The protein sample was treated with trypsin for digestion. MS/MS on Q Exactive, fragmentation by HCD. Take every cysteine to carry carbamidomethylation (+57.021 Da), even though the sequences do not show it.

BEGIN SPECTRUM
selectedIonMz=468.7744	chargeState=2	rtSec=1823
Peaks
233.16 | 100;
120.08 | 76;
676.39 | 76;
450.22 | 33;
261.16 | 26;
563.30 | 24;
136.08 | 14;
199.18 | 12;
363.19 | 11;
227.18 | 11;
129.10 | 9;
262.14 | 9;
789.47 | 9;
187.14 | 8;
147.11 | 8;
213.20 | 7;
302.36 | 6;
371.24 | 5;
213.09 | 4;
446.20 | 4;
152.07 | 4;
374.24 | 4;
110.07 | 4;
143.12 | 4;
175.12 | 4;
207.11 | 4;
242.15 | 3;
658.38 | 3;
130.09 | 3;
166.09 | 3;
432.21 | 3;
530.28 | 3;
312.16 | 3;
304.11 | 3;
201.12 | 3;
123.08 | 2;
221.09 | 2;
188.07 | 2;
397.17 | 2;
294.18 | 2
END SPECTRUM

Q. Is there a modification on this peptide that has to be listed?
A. No.

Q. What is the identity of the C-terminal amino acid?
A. Lysine, i.e. K.

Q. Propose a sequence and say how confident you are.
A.
1. FILISTDK (very high)

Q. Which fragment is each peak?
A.
  233.16 a2
  120.08 F immonium
  676.39 y6
  450.22 y4
  261.16 b2
  563.30 y5
  199.18 internal IL-28
  363.19 y3
  227.18 internal IL
  129.10 y1-18
  262.14 y2
  789.47 y7
  147.11 y1
  374.24 b3
  658.38 y6-18
  130.09 y1-17
  432.21 y4-18
  304.11 internal STD
  201.12 internal IS

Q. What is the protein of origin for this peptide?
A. Nucleoside-diphosphate sugar epimerase/dehydratase (JBJ86_05080, A0AAN5PG05), residues 413 to 420; number of other genes with the same peptide: 5.

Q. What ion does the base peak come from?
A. Identity of m/z 233.16: a2 - the first 2 residues (FI), charge 1+, minus CO.

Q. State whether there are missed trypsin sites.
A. It has none.

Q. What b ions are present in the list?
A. b2 and b3.